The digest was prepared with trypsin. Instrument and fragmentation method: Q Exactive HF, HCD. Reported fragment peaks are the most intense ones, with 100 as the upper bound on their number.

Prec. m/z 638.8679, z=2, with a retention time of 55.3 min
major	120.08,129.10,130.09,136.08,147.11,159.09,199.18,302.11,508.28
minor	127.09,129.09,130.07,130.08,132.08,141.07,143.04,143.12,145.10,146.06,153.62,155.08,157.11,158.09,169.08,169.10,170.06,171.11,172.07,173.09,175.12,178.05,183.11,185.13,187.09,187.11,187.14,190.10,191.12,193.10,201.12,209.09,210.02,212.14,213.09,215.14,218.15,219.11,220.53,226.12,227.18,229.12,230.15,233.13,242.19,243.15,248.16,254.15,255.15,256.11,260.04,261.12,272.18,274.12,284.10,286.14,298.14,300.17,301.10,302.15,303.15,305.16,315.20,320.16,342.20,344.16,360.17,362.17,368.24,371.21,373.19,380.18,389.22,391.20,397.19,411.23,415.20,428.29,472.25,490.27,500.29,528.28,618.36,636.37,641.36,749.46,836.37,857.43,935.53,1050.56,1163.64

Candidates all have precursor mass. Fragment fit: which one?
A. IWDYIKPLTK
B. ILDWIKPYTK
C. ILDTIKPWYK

Candidate B.

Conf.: very strong
Annotation: 147.11 is y1+, 248.16 is y2+, 411.23 is y3+, 508.28 is y4+, 636.37 is y5+, 749.46 is y6+, 935.53 is y7+, 1050.56 is y8+, 1163.64 is y9+, 227.18 is b2+, 342.20 is b3+, 528.28 is b4+, 129.10 is y1-H2O+, 130.09 is y1-NH3+, 230.15 is y2-H2O+, 490.27 is y4-H2O+, 618.36 is y5-H2O+, 199.18 is a2+, 500.29 is a4+, 201.12 is LD-CO internal, 229.12 is LD internal, 233.13 is PY-CO internal, 242.19 is IK internal, 261.12 is PY internal, 272.18 is WI-CO internal, 274.12 is DW-CO internal, 300.17 is WI internal, 302.11 is DW internal, 344.16 is PYT-H2O internal, 362.17 is PYT internal, 389.22 is KPY internal, 415.20 is LDW internal, 136.08 is imm(Y), 159.09 is imm(W)